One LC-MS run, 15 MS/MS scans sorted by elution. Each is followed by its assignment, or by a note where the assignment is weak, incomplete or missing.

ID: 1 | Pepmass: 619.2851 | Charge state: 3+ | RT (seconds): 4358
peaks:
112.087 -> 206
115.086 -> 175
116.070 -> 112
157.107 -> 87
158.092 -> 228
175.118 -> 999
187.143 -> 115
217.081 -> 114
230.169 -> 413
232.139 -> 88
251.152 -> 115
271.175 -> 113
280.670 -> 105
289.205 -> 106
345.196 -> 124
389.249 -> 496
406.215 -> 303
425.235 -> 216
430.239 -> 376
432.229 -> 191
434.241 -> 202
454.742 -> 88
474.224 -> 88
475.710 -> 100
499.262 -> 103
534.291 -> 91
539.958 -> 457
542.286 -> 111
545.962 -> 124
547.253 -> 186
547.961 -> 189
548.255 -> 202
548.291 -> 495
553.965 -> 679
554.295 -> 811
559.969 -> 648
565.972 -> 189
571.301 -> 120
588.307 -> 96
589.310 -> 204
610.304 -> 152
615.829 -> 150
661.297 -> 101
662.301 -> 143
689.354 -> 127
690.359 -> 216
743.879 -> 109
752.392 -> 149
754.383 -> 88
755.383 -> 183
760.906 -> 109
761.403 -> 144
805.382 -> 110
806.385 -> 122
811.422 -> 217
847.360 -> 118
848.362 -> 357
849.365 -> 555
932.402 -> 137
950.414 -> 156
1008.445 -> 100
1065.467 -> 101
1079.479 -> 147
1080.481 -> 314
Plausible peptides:
1. [TMT6plex]-DRSPGS[Phospho]PPRS[Phospho]PTGR: high, 95%
Fragment assignments: 112.09 [R-NH3 immonium]; 157.11 [y1-H2O]; 158.09 [y1-NH3]; 175.12 [y1]; 230.17 [tag ion]; 232.14 [y2]; 251.15 [b2++]; 345.20 [b1]; 406.22 [b6-H3PO4++]; 425.24 [y8-H3PO4++]; 430.24 [y4]; 454.74 [b7-H3PO4++]; 474.22 [y8++]; 499.26 [y5-H3PO4]; 571.30 [b3-NH3]; 811.42 [b6-H3PO4]
Another precursor seems to contribute: [TMT6plex]-SDDNADTIR (2+, m/z 618.31): 389.25 [y3]; 432.23 [b2]; 547.25 [b3]; 661.30 [b4]; 689.35 [y6]; 847.36 [b6]

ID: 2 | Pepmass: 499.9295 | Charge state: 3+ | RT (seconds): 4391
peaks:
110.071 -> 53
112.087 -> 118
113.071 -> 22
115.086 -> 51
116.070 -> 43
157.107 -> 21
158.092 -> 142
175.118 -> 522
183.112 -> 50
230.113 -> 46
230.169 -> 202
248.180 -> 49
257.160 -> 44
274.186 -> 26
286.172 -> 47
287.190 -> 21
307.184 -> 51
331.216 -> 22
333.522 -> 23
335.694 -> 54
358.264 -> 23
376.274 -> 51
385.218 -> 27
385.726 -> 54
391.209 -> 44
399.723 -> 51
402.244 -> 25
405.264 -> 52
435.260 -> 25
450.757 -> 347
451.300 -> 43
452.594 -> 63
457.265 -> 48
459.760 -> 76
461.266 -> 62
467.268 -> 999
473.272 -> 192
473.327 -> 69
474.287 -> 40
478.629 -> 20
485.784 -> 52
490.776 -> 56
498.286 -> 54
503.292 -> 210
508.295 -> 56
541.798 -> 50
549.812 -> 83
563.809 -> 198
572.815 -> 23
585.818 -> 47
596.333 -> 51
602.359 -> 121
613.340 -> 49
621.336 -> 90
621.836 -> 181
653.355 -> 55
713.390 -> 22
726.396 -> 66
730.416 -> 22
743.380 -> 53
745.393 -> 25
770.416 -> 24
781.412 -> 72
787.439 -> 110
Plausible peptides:
1. [TMT6plex]-TGS[Phospho]RGQVTQVR: high, 85%
2. [TMT6plex]-T[Phospho]GSRGQVTQVR: very low, 10%
Fragment assignments for the leading candidate: 112.09 [R-NH3 immonium]; 157.11 [y1-H2O]; 158.09 [y1-NH3]; 175.12 [y1]; 230.11 [int(TQ)]; 230.17 [tag ion]; 257.16 [y2-NH3]; 274.19 [y2]; 307.18 [b4-H3PO4++]; 331.22 [b1]; 335.69 [b5-H3PO4++]; 385.22 [y3-NH3]; 399.72 [b6-H3PO4++]; 402.24 [y3]; 467.27 [parent-H3PO4+++]; 503.29 [y4]; 563.81 [b9-H3PO4++]; 602.36 [y5]; 613.34 [b10-H3PO4++]; 713.39 [y6-NH3]; 730.42 [y6]; 770.42 [y7-NH3]; 787.44 [y7]

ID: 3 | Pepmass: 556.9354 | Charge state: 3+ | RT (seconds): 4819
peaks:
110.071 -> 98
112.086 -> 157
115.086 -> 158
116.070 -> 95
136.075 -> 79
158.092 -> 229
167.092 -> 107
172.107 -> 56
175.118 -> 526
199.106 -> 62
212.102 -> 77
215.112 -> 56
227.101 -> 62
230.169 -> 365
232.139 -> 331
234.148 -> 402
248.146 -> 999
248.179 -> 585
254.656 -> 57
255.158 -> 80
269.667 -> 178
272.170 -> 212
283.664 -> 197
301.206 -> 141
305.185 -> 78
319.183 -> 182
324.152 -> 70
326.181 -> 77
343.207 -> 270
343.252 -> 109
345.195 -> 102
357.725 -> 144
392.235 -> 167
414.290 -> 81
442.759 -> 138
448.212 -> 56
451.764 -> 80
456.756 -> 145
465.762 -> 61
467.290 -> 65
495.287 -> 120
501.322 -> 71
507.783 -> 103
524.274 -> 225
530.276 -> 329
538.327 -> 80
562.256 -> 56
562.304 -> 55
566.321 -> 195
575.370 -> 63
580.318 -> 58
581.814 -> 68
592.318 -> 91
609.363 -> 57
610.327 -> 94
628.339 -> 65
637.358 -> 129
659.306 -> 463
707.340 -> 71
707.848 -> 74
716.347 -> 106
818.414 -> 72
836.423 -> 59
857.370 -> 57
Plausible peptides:
1. [TMT6plex]-LASGRS[Phospho]EPNSEGR: very high, 99%
Fragment assignments: 112.09 [R-NH3 immonium]; 158.09 [y1-NH3]; 175.12 [y1]; 215.11 [y2-NH3]; 230.17 [tag ion]; 232.14 [y2]; 343.25 [b1]; 357.73 [b5++]; 392.24 [b6-H3PO4++]; 414.29 [b2]; 448.21 [y4]; 456.76 [b7-H3PO4++]; 501.32 [b3]; 524.27 [parent-H3PO4+++]; 562.26 [y5]; 562.30 [b9-H3PO4++]; 659.31 [y6]; 857.37 [y8-H3PO4]

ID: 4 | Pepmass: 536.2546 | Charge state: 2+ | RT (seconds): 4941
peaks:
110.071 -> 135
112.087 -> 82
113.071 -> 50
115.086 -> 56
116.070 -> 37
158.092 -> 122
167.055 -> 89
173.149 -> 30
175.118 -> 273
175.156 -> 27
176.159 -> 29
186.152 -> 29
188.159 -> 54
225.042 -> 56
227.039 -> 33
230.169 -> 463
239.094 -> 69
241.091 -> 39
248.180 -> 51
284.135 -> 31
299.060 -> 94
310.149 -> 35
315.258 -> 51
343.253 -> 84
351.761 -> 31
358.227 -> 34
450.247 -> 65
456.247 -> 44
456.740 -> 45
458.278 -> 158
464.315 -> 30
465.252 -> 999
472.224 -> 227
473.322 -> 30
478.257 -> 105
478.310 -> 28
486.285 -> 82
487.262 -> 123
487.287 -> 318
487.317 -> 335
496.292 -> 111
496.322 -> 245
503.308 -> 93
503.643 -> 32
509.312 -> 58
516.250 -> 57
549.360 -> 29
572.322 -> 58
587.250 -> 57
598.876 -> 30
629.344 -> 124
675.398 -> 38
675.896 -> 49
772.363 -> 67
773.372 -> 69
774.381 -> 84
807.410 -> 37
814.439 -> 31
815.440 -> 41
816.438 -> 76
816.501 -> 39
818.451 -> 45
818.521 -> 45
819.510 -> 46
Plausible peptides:
1. [TMT6plex]-LDGGGTS[Phospho]R: high, 85%
2. [TMT6plex]-LDGGGT[Phospho]SR: very low, 10%
Fragment assignments for the leading candidate: 112.09 [R-NH3 immonium]; 158.09 [y1-NH3]; 175.12 [y1]; 230.17 [tag ion]; 315.26 [a1]; 343.25 [b1]; 458.28 [b2]; 487.26 [parent-H3PO4++]; 516.25 [y6-H3PO4]; 572.32 [b4]; 629.34 [b5]

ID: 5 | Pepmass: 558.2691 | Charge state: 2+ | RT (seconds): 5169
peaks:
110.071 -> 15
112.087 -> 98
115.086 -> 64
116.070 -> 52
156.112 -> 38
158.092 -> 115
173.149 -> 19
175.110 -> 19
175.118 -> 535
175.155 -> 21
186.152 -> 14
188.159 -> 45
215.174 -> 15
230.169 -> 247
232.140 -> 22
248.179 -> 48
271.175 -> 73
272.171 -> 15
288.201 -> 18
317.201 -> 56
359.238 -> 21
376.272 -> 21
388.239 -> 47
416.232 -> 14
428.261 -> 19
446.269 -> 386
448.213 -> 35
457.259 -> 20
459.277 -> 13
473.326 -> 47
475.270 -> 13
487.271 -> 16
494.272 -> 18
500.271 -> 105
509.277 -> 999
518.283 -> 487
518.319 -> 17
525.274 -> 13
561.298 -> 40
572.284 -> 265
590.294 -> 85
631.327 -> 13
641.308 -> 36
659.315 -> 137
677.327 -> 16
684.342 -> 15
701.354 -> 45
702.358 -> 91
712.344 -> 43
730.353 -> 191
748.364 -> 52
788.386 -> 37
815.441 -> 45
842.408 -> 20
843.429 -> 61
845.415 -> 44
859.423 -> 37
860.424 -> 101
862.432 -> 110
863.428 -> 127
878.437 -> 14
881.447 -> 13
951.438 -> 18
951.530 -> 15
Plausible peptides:
1. [TMT6plex]-SAS[Phospho]DSALR: high, 85%
2. [TMT6plex]-SASDS[Phospho]ALR: very low, 15%
Fragment assignments for the leading candidate: 112.09 [R-NH3 immonium]; 158.09 [y1-NH3]; 175.12 [y1]; 230.17 [tag ion]; 271.18 [y2-NH3]; 288.20 [y2]; 317.20 [b1]; 359.24 [y3]; 388.24 [b2]; 428.26 [y4-H2O]; 446.27 [y4]; 457.26 [b3-H3PO4]; 509.28 [parent-H3PO4++]; 561.30 [y5]; 572.28 [b4-H3PO4]; 659.32 [b5-H3PO4]; 701.35 [y7-H3PO4]; 730.35 [b6-H3PO4]; 843.43 [b7-H3PO4]

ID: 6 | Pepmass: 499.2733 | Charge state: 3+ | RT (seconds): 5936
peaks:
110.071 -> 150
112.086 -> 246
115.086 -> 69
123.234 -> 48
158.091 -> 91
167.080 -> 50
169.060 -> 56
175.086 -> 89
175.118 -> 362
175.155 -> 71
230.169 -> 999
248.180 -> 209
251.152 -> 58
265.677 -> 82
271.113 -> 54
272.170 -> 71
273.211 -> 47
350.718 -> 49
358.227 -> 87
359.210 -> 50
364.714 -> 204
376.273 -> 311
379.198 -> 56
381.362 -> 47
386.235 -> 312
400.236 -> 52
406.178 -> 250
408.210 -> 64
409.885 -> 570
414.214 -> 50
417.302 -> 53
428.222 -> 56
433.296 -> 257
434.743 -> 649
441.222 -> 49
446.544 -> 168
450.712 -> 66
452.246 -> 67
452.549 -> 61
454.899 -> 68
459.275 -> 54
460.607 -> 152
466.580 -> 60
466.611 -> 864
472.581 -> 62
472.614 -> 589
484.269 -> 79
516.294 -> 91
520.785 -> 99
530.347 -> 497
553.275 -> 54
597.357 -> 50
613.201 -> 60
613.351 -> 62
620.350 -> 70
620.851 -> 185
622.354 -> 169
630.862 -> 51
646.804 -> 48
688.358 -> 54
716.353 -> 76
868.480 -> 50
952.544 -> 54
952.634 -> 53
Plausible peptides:
1. [TMT6plex]-DRLNAS[Phospho]PGK[TMT6plex]: very high, 99%
Fragment assignments: 112.09 [R-NH3 immonium]; 230.17 [tag ion]; 251.15 [b2++]; 265.68 [y3++]; 364.71 [b4++]; 376.27 [y1]; 400.24 [b5++]; 433.30 [y2]; 434.74 [b6-H3PO4++]; 466.61 [parent-H3PO4+++]; 484.27 [b2-NH3]; 530.35 [y3]; 597.36 [b3-NH3]; 868.48 [b6-H3PO4]

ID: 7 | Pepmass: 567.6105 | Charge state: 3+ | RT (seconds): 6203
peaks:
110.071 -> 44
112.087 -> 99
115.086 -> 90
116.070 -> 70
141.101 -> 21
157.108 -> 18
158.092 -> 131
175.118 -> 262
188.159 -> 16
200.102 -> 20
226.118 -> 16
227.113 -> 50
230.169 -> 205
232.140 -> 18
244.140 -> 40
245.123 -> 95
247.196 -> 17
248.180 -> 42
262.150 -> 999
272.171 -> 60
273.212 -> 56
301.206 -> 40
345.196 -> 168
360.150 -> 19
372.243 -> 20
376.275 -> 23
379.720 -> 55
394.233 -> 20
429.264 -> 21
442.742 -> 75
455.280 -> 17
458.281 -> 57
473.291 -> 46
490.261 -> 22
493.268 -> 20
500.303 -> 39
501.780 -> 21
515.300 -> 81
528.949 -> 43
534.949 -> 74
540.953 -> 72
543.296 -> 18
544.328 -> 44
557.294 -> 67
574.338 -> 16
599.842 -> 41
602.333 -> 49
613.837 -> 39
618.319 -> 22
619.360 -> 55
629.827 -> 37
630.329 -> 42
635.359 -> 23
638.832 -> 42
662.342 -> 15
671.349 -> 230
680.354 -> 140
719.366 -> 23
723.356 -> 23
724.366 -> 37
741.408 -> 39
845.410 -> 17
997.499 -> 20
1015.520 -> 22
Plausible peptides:
1. [TMT6plex]-DLGSRGS[Phospho]TQLDSR: very high, 98%
Fragment assignments: 112.09 [R-NH3 immonium]; 157.11 [y1-H2O]; 158.09 [y1-NH3]; 175.12 [y1]; 230.17 [tag ion]; 244.14 [y2-H2O]; 245.12 [y2-NH3]; 262.15 [y2]; 345.20 [b1]; 360.15 [y3-NH3]; 379.72 [b5++]; 442.74 [b7-H3PO4++]; 458.28 [b2]; 490.26 [y4]; 493.27 [b8-H3PO4++]; 515.30 [b3]; 534.95 [parent-H3PO4+++]; 557.29 [b9-H3PO4++]; 574.34 [a4]; 602.33 [b4]; 613.84 [b10-H3PO4++]; 618.32 [y5]; 629.83 [y12-H3PO4++]; 630.33 [y12-H3PO4++ isotope]; 671.35 [b11-H3PO4++]; 719.37 [y6]; 741.41 [b5-NH3]; 845.41 [y8-H3PO4]

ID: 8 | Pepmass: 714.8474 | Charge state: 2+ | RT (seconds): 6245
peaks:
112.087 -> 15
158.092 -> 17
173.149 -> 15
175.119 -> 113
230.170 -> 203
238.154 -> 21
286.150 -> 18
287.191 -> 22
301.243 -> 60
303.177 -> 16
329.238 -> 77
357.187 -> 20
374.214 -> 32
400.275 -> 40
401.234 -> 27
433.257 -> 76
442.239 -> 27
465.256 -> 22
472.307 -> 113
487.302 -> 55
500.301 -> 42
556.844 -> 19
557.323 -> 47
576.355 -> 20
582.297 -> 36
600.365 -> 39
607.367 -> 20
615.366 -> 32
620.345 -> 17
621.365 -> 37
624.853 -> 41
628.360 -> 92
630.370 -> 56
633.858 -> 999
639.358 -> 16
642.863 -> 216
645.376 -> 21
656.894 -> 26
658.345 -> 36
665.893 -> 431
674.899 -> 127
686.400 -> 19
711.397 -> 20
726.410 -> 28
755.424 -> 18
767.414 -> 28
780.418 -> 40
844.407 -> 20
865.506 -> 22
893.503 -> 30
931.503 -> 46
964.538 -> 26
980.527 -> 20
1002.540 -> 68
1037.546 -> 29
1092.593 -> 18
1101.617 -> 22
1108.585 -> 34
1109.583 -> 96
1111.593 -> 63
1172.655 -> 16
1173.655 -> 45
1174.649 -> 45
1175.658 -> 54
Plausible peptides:
1. [TMT6plex]-GGGVGAM[Oxidation]S[Phospho]IAQR: high, 90%
Fragment assignments: 112.09 [R-NH3 immonium]; 158.09 [y1-NH3]; 175.12 [y1]; 230.17 [tag ion]; 286.15 [y2-NH3]; 287.19 [b1]; 303.18 [y2]; 357.19 [y3-NH3]; 374.21 [y3]; 401.23 [b3]; 472.31 [a4]; 487.30 [y4]; 500.30 [b4]; 557.32 [b5]; 600.37 [a6]; 628.36 [b6]; 711.40 [b7-CH4SO]

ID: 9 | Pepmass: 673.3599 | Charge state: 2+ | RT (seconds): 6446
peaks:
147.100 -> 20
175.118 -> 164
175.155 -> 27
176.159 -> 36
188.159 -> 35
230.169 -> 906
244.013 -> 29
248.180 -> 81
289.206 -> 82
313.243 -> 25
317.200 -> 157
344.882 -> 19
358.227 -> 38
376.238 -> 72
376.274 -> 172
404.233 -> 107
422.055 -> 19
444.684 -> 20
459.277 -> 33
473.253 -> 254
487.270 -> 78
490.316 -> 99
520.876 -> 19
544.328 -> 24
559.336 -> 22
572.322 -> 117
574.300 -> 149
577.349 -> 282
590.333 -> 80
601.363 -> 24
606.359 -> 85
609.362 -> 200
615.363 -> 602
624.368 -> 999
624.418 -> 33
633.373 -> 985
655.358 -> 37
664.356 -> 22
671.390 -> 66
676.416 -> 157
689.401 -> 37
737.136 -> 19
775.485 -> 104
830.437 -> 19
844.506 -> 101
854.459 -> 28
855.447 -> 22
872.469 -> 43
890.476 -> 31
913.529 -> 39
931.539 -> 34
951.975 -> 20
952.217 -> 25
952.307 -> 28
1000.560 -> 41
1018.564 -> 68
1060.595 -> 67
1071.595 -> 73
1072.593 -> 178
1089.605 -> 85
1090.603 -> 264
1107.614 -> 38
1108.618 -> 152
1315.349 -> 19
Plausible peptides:
1. [TMT6plex]-SSS[Phospho]VVSNK[TMT6plex]: very high, 99%
Fragment assignments: 230.17 [tag ion]; 289.21 [a1]; 317.20 [b1]; 376.24 [a2]; 376.27 [y1]; 404.23 [b2]; 473.25 [b3-H3PO4]; 490.32 [y2]; 559.34 [y3-H2O]; 572.32 [b4-H3PO4]; 577.35 [y3]; 624.37 [parent-H3PO4++]; 664.36 [parent-H2O++]; 671.39 [b5-H3PO4]; 676.42 [y4]; 775.49 [y5]; 844.51 [y6-H3PO4]; 872.47 [b7-H3PO4]; 931.54 [y7-H3PO4]

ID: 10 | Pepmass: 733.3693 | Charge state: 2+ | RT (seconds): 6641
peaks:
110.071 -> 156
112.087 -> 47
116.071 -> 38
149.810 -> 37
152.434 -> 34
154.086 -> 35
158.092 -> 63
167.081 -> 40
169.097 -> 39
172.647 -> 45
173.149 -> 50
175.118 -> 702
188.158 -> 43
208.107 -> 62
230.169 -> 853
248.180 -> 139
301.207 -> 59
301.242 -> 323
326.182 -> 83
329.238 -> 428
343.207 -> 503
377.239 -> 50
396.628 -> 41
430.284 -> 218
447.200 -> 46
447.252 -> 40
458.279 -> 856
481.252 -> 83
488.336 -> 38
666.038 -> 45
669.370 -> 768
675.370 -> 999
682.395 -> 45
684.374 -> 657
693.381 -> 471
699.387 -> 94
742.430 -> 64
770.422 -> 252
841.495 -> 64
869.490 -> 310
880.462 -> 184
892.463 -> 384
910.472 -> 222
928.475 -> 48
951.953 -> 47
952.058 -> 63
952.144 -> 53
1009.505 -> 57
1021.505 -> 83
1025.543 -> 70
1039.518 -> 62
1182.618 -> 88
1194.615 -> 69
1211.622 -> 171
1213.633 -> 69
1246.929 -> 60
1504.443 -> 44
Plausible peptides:
1. [TMT6plex]-VEPGSAVSS[Phospho]PAR: high, 90%
2. [TMT6plex]-VEPGSAVS[Phospho]SPAR: very low, 10%
Fragment assignments for the leading candidate: 112.09 [R-NH3 immonium]; 158.09 [y1-NH3]; 169.10 [int(PA)]; 175.12 [y1]; 230.17 [tag ion]; 301.24 [a1]; 326.18 [y3-NH3]; 329.24 [b1]; 343.21 [y3]; 430.28 [a2]; 447.20 [y9-H2O++]; 458.28 [b2]; 669.37 [y7-H3PO4]; 684.37 [parent-H3PO4++]; 699.39 [b5]; 742.43 [a6]; 770.42 [b6]; 841.50 [a7]; 869.49 [b7]; 910.47 [y10-H3PO4]; 1025.54 [b9-H3PO4]; 1039.52 [y11-H3PO4]

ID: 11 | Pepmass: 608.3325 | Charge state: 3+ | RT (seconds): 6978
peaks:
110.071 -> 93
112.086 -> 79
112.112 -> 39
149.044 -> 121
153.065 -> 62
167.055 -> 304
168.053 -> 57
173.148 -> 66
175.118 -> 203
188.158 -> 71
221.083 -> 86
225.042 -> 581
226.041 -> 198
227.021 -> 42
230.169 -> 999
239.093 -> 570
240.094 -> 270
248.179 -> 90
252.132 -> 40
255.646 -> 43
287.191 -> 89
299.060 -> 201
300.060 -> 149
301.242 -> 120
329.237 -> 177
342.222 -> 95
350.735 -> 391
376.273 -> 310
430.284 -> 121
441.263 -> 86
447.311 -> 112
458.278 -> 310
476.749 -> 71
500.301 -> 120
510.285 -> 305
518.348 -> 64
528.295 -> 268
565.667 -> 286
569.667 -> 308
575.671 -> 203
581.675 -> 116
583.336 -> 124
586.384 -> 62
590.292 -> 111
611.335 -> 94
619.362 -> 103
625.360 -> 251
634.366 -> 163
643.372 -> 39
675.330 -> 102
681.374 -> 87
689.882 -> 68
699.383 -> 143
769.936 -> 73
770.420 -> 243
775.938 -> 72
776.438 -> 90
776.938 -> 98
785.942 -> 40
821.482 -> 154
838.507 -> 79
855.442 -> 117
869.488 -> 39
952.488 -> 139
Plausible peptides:
1. [TMT6plex]-VEPGSAVSS[Phospho]PARK[TMT6plex]: moderate, 80%
2. [TMT6plex]-VEPGSAVS[Phospho]SPARK[TMT6plex]: very low, 20%
Fragment assignments for the leading candidate: 112.09 [R-NH3 immonium]; 230.17 [tag ion]; 301.24 [a1]; 329.24 [b1]; 342.22 [y4-NH3++]; 350.74 [y4++]; 376.27 [y1]; 430.28 [a2]; 458.28 [b2]; 575.67 [parent-H3PO4+++]; 586.38 [y3-NH3]; 634.37 [y11-H3PO4++]; 681.37 [b5-H2O]; 699.38 [b5]; 770.42 [b6]; 869.49 [b7]

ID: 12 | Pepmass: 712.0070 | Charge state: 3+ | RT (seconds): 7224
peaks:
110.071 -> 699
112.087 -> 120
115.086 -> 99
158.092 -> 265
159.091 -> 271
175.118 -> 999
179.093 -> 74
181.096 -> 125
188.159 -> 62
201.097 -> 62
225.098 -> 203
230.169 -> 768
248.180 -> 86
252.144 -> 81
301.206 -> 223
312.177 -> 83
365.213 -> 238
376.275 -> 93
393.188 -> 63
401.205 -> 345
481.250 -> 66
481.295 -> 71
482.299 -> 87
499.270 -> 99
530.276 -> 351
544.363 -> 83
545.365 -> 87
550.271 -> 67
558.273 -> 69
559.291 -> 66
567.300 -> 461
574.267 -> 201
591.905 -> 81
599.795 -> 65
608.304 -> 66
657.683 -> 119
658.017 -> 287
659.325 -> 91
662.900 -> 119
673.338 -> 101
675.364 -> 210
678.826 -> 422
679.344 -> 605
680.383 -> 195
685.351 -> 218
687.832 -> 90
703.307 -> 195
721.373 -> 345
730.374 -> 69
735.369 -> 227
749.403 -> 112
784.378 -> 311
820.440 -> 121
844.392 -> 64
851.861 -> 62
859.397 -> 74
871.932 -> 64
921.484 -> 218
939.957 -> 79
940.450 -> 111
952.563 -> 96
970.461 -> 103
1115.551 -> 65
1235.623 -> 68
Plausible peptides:
1. [TMT6plex]-GQDRDWQTAS[Phospho]LPASHR: very high, 99%
Fragment assignments: 110.07 [H immonium]; 112.09 [R-NH3 immonium]; 158.09 [y1-NH3]; 159.09 [W immonium]; 175.12 [y1]; 225.10 [int(SH)]; 230.17 [tag ion]; 312.18 [y2]; 393.19 [int(PASH)]; 401.21 [b5++]; 530.28 [b3]; 550.27 [y5-NH3]; 558.27 [b7++]; 567.30 [y5]; 574.27 [y10++]; 599.80 [b8-H2O++]; 678.83 [b10-H3PO4++]; 679.34 [parent-H3PO4+++]; 680.38 [y6]; 735.37 [b11-H3PO4++]; 749.40 [y7-H3PO4]; 784.38 [b5-NH3]; 820.44 [y8-H3PO4]; 851.86 [y14-NH3++]; 859.40 [b13-H2O++]; 921.48 [y9-H3PO4]; 970.46 [b6-NH3]; 1115.55 [b7]; 1235.62 [y11-H3PO4]

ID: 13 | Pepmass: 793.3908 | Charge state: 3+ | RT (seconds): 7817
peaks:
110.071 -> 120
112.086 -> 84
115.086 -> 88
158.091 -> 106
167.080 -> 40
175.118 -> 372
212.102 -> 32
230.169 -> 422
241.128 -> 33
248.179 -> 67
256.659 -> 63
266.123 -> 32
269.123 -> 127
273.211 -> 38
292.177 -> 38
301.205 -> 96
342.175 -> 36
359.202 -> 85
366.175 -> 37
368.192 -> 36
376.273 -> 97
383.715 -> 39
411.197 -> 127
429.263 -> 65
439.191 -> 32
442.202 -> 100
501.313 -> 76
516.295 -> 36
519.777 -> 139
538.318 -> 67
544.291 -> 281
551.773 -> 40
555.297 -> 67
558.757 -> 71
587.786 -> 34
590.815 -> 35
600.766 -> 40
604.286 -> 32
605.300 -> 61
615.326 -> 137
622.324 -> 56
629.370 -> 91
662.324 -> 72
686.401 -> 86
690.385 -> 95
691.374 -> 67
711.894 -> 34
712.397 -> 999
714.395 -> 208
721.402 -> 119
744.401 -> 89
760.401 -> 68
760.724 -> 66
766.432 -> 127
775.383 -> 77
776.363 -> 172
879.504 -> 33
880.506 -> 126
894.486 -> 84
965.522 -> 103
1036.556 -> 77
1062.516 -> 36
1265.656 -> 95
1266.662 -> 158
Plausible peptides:
1. [TMT6plex]-RGS[Phospho]AISGM[Oxidation]DAAAAQHQLAAAR: high, 95%
Fragment assignments: 110.07 [H immonium]; 112.09 [R-NH3 immonium]; 158.09 [y1-NH3]; 175.12 [y1]; 230.17 [tag ion]; 256.66 [b3-H3PO4++]; 292.18 [b4-H3PO4++]; 342.18 [int(AAAQ)]; 383.72 [y7++]; 501.31 [y5]; 551.77 [b9-H3PO4++]; 600.77 [b9++]; 629.37 [y6]; 760.72 [parent-H3PO4+++]; 766.43 [y7]; 894.49 [y8]; 965.52 [y9]; 1036.56 [y10]

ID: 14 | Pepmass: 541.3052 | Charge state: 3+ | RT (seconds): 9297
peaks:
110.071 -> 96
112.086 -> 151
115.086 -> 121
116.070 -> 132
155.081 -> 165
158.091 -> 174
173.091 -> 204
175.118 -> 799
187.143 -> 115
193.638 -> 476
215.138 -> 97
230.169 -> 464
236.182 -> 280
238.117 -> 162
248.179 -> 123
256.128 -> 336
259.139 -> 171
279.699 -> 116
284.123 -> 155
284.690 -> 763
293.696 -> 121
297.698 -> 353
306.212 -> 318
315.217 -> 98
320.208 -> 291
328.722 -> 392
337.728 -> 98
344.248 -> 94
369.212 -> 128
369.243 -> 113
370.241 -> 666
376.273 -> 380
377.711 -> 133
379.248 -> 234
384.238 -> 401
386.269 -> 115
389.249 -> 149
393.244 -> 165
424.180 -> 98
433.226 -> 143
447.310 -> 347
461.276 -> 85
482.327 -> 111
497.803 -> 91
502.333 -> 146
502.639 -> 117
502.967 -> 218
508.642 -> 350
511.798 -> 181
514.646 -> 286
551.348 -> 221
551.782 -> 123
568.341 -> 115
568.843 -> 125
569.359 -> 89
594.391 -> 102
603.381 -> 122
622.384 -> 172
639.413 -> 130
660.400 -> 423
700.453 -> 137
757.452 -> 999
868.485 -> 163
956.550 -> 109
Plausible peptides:
1. [TMT6plex]-RLS[Phospho]AQPGTLLTR: very high, 99%
Fragment assignments: 112.09 [R-NH3 immonium]; 155.08 [int(PG)]; 158.09 [y1-NH3]; 175.12 [y1]; 187.14 [int(TL-CO)]; 193.64 [b1++]; 215.14 [int(TL)]; 230.17 [tag ion]; 238.12 [int(PGT-H2O)]; 256.13 [int(PGT)]; 259.14 [y2-NH3]; 284.69 [b3-H3PO4++]; 320.21 [b4-H3PO4++]; 369.21 [int(PGTL)]; 384.24 [b5-H3PO4++]; 386.27 [b1]; 389.25 [y3]; 433.23 [b5++]; 461.28 [b7-H3PO4++]; 482.33 [b2-NH3]; 502.33 [y4]; 508.64 [parent-H3PO4+++]; 511.80 [b8-H3PO4++]; 551.78 [b8-H2O++]; 568.34 [b9-H3PO4++]; 568.84 [b9-H3PO4++ isotope]; 603.38 [y5]; 639.41 [b4-H3PO4]; 660.40 [y6]; 757.45 [y7]; 868.49 [y8-NH3]; 956.55 [y9]

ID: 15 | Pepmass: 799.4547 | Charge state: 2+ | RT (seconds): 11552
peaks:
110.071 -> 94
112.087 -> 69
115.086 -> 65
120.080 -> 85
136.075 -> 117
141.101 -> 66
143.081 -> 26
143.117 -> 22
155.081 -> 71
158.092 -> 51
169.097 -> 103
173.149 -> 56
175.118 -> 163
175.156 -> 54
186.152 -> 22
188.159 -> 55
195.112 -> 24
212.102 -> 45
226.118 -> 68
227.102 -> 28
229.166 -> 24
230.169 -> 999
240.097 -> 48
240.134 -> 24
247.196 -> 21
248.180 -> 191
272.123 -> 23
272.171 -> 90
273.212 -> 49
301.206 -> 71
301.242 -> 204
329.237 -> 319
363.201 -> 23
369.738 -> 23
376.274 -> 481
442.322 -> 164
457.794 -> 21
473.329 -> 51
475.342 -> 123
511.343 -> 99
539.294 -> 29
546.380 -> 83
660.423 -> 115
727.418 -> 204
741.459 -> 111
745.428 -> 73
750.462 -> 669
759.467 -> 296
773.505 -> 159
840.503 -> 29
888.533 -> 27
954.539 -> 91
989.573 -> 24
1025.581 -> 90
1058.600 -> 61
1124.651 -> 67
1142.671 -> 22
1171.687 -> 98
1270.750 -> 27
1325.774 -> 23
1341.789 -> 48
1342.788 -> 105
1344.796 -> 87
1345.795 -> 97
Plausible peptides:
1. [TMT6plex]-VLS[Phospho]TDINAVK[TMT6plex]: high, 95%
Fragment assignments: 230.17 [tag ion]; 301.24 [a1]; 329.24 [b1]; 376.27 [y1]; 442.32 [b2]; 475.34 [y2]; 511.34 [b3-H3PO4]; 546.38 [y3]; 660.42 [y4]; 727.42 [b5-H3PO4]; 750.46 [parent-H3PO4++]; 773.51 [y5]; 840.50 [b6-H3PO4]; 888.53 [y6]; 954.54 [b7-H3PO4]; 989.57 [y7]; 1025.58 [b8-H3PO4]; 1058.60 [y8-H3PO4]; 1124.65 [b9-H3PO4]; 1171.69 [y9-H3PO4]

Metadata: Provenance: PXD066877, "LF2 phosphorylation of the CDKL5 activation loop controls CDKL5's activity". The sample was obtained from Chlamydomonas reinhardtii. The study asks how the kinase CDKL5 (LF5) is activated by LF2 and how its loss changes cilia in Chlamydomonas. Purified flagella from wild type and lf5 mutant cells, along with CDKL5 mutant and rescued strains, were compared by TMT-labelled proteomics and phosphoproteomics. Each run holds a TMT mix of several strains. The sample: method: TMT 6-plex, Q Exactive Plus. The proteins underwent trypsin digestion. The technique used to fragment the peptides was HCD.